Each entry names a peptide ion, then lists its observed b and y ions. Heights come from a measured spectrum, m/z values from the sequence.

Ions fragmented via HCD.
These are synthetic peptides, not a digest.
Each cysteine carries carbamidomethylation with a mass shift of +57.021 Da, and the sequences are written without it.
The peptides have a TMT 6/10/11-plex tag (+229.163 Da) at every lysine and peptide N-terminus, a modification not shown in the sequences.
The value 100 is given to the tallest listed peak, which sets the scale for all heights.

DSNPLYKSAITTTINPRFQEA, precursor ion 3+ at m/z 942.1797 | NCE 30
[345.197,40] "b(1)+"
[432.229,13] "b(2)+"
[546.272,47] "b(3)+"
[638.869,61] "b(7)++"
[682.385,44] "b(8)++"
[717.903,100] "b(9)++"
[747.378,29] "y(6)+"
[756.409,15] "b(5)+"
[774.445,82] "b(10)++"
[824.969,40] "b(11)++"
[861.421,16] "y(7)+"
[875.493,16] "b(12)++"
[919.472,13] "b(6)+"
[926.017,27] "b(13)++"
[953.533,20] "y(15)++"
[974.505,17] "y(8)+"
[982.559,18] "b(14)++"
[1035.065,15] "y(16)++"
[1039.580,44] "b(15)++"
[1075.553,14] "y(9)+"
[1140.134,36] "y(18)++"
[1176.601,23] "y(10)+"
[1197.155,6] "y(19)++"
[1240.671,20] "y(20)++"
[1277.648,37] "y(11)+"
[1390.733,20] "y(12)+"
[1461.770,10] "y(13)+"
[1548.802,15] "y(14)+"

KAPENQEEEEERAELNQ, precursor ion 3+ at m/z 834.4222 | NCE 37
[147.076,66] "y(1)+"
[261.119,37] "y(2)+"
[294.218,64] "b(1)++"
[329.736,95] "b(2)++"
[378.263,15] "b(3)++"
[442.784,100] "b(4)++"
[499.805,76] "b(5)++"
[563.835,71] "b(6)++"
[587.428,80] "b(1)+"
[628.356,81] "b(7)++"
[658.465,41] "b(2)+"
[692.877,46] "b(8)++"
[730.384,29] "y(6)+"
[757.399,42] "b(9)++"
[821.920,25] "b(10)++"
[859.427,46] "y(7)+"
[884.561,17] "b(4)+"
[886.441,20] "b(11)++"
[988.469,25] "y(8)+"
[998.604,17] "b(5)+"
[1064.532,29] "b(14)++"
[1117.512,34] "y(9)+"
[1375.597,22] "y(11)+"

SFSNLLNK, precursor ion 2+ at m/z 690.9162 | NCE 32
[317.202,84] "b(1)+"
[376.276,81] "y(1)+"
[464.271,48] "b(2)+"
[490.319,100] "y(2)+"
[551.303,30] "b(3)+"
[603.403,73] "y(3)+"
[665.346,57] "b(4)+"
[716.487,29] "y(4)+"
[778.430,55] "b(5)+"
[830.530,18] "y(5)+"
[891.514,32] "b(6)+"
[917.562,25] "y(6)+"
[1005.557,17] "b(7)+"
[1064.630,19] "y(7)+"

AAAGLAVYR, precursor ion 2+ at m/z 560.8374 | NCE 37
[175.119,43] "y(1)+"
[301.207,18] "b(1)+"
[338.182,6] "y(2)+"
[372.244,14] "b(2)+"
[437.251,3] "y(3)+"
[443.282,9] "b(3)+"
[500.303,35] "b(4)+"
[508.288,5] "y(4)+"
[613.387,59] "b(5)+"
[621.372,2] "y(5)+"
[678.393,11] "y(6)+"
[684.424,100] "b(6)+"
[749.430,16] "y(7)+"
[783.493,40] "b(7)+"
[820.468,30] "y(8)+"

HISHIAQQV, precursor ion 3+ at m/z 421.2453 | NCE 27
[118.086,18] "y(1)+"
[184.118,3] "b(1)++"
[246.145,2] "y(2)+"
[352.706,100] "b(4)++"
[367.229,9] "b(1)+"
[409.248,56] "b(5)++"
[444.766,92] "b(6)++"
[480.313,4] "b(2)+"
[508.796,84] "b(7)++"
[567.345,8] "b(3)+"
[572.825,24] "b(8)++"
[704.404,20] "b(4)+"
[817.488,5] "b(5)+"
[888.525,3] "b(6)+"

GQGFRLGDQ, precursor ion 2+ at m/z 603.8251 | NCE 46
[147.076,32] "y(1)+"
[262.103,11] "y(2)+"
[287.192,28] "b(1)+"
[319.125,4] "y(3)+"
[388.224,15] "b(5)++"
[415.250,45] "b(2)+"
[432.209,4] "y(4)+"
[472.272,100] "b(3)+"
[473.277,13] "b(7)++"
[530.790,15] "b(8)++"
[588.310,4] "y(5)+"
[619.340,47] "b(4)+"
[792.400,10] "y(7)+"
[920.458,14] "y(8)+"

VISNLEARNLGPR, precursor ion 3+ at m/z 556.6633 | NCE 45
[175.119,87] "y(1)+"
[272.172,15] "y(2)+"
[329.193,32] "y(3)+"
[329.239,83] "b(1)+"
[356.714,3] "y(6)++"
[392.233,46] "y(7)++"
[442.277,13] "y(4)+"
[456.754,3] "y(8)++"
[513.296,6] "y(9)++"
[529.355,61] "b(3)+"
[556.320,50] "y(5)+"
[556.835,18] "b(8)++"
[570.318,3] "y(10)++"
[613.856,19] "b(9)++"
[643.398,100] "b(4)+"
[670.398,20] "b(10)++"
[698.909,7] "b(11)++"
[747.435,6] "b(12)++"
[783.458,6] "y(7)+"
[885.524,18] "b(6)+"
[912.501,3] "y(8)+"
[956.561,12] "b(7)+"
[1025.585,3] "y(9)+"
[1139.628,3] "y(10)+"
[1226.660,5] "y(11)+"

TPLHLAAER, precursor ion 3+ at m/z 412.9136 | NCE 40
[175.119,60] "y(1)+"
[331.218,100] "b(1)+"
[339.710,17] "b(4)++"
[348.693,9] "y(6)++"
[375.199,14] "y(3)+"
[396.252,3] "b(5)++"
[428.271,6] "b(2)+"
[431.771,2] "b(6)++"
[446.236,61] "y(4)+"
[541.355,86] "b(3)+"
[559.320,46] "y(5)+"
[678.414,3] "b(4)+"
[696.379,7] "y(6)+"
[809.463,1] "y(7)+"

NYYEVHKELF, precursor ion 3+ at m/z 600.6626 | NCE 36
[166.086,4] "y(1)+"
[344.213,9] "b(1)+"
[451.768,7] "y(5)++"
[501.303,2] "y(6)++"
[507.276,36] "b(2)+"
[518.258,14] "b(6)++"
[670.340,31] "b(3)+"
[696.887,3] "b(7)++"
[761.409,3] "b(8)++"
[765.471,27] "y(4)+"
[799.382,100] "b(4)+"
[898.451,52] "b(5)+"
[902.530,18] "y(5)+"
[1001.598,3] "y(6)+"
[1035.510,3] "b(6)+"
[1130.641,2] "y(7)+"

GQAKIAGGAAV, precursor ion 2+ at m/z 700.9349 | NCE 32
[189.123,3] "y(2)+"
[287.192,3] "b(1)+"
[415.250,4] "b(2)+"
[445.241,1] "y(6)+"
[458.295,1] "y(8)++"
[478.818,19] "b(5)++"
[486.287,3] "b(3)+"
[514.337,35] "b(6)++"
[542.848,17] "b(7)++"
[571.358,28] "b(8)++"
[606.877,84] "b(9)++"
[642.395,100] "b(10)++"
[843.545,4] "b(4)+"
[915.582,3] "y(8)+"
[956.629,3] "b(5)+"
[986.620,3] "y(9)+"
[1027.666,3] "b(6)+"
[1114.678,2] "y(10)+"

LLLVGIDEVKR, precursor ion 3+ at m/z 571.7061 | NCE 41
[175.119,41] "y(1)+"
[316.226,18] "y(3)++"
[343.254,59] "b(1)+"
[380.748,100] "y(4)++"
[438.261,5] "y(5)++"
[456.338,79] "b(2)+"
[494.803,4] "y(6)++"
[523.314,11] "y(7)++"
[532.377,4] "y(2)+"
[569.422,86] "b(3)+"
[572.848,19] "y(8)++"
[629.390,25] "y(9)++"
[631.445,6] "y(3)+"
[668.491,35] "b(4)+"
[685.932,39] "y(10)++"
[725.512,48] "b(5)+"
[760.488,14] "y(4)+"
[770.000,11] "b(10)++"
[838.596,6] "b(6)+"
[875.515,12] "y(5)+"
[953.623,21] "b(7)+"
[988.599,8] "y(6)+"
[1045.620,37] "y(7)+"
[1082.666,7] "b(8)+"
[1144.689,21] "y(8)+"
[1181.734,2] "b(9)+"
[1257.773,10] "y(9)+"
[1370.857,4] "y(10)+"

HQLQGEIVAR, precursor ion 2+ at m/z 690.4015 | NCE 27
[175.119,68] "y(1)+"
[246.156,11] "y(2)+"
[345.224,7] "y(3)+"
[367.229,100] "b(1)+"
[458.309,66] "y(4)+"
[461.751,48] "b(6)++"
[495.288,43] "b(2)+"
[518.293,45] "b(7)++"
[567.827,20] "b(8)++"
[603.346,16] "b(9)++"
[608.372,18] "b(3)+"
[644.373,30] "y(6)+"
[736.430,23] "b(4)+"
[772.431,30] "y(7)+"
[885.515,41] "y(8)+"
[922.494,55] "b(6)+"
[1013.574,61] "y(9)+"
[1035.578,23] "b(7)+"
[1134.647,14] "b(8)+"
[1205.684,30] "b(9)+"

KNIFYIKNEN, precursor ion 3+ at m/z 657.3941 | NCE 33
[133.061,7] "y(1)+"
[294.218,24] "b(1)++"
[351.239,41] "b(2)++"
[376.146,4] "y(3)+"
[407.781,92] "b(3)++"
[423.748,2] "y(5)++"
[481.315,100] "b(4)++"
[562.847,77] "b(5)++"
[587.428,13] "b(1)+"
[619.389,90] "b(6)++"
[635.356,9] "y(8)++"
[701.471,7] "b(2)+"
[733.404,34] "y(4)+"
[798.018,7] "b(7)++"
[814.555,6] "b(3)+"
[846.488,17] "y(5)+"
[855.039,3] "b(8)++"
[961.624,6] "b(4)+"
[1009.552,22] "y(6)+"
[1124.687,7] "b(5)+"
[1156.620,26] "y(7)+"
[1237.771,4] "b(6)+"
[1269.704,3] "y(8)+"
[1383.747,3] "y(9)+"